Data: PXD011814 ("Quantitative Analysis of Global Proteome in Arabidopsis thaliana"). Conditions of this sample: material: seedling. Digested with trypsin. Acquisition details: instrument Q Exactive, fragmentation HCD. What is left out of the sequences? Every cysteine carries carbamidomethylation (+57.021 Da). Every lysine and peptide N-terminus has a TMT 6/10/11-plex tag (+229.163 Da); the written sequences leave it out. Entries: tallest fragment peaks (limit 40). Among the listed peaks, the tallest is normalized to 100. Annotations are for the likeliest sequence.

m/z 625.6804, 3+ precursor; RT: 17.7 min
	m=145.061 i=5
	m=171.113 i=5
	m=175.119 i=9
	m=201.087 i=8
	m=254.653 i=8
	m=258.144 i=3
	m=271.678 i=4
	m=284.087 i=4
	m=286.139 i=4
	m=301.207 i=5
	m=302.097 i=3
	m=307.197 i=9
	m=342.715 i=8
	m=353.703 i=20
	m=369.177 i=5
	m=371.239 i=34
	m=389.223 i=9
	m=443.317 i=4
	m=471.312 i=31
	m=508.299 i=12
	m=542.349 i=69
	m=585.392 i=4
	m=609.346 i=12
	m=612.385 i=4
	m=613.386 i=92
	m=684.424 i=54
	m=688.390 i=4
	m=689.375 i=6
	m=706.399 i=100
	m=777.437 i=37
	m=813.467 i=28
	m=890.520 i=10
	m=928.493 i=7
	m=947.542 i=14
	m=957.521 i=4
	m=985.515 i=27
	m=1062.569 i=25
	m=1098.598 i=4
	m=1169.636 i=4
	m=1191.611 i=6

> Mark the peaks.
175.119 y1 +R, 371.239 y3 +PV, 508.299 y4 +H, 254.653 y4++, 609.346 y5 +T, 706.399 y6 +P, 353.703 y6++, 777.437 y7 +A, 389.223 y7++, 890.520 y8 +L, 947.542 y9 +G, 1062.569 y10 +N[Deamidated], 1191.611 y11 +E, 301.207 b1 +A, 471.312 b3 +AV, 542.349 b4 +A, 613.386 b5 +A, 684.424 b6 +A, 813.467 b7 +E, 928.493 b8 +N[Deamidated], 985.515 b9 +G, 1098.598 b10 +L, 1169.636 b11 +A, 688.390 y6-H2O, 689.375 y6-NH3, 443.317 a3, 585.392 a5, 957.521 a9, 171.113 AV internal, 201.087 AE internal, 284.087 EN[Deamidated]G-H2O internal, 286.139 N[Deamidated]GL internal, 302.097 EN[Deamidated]G internal

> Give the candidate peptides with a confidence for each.
AAVAAAEN[Deamidated]GLAPTHPVR
Posterior probability: 0.99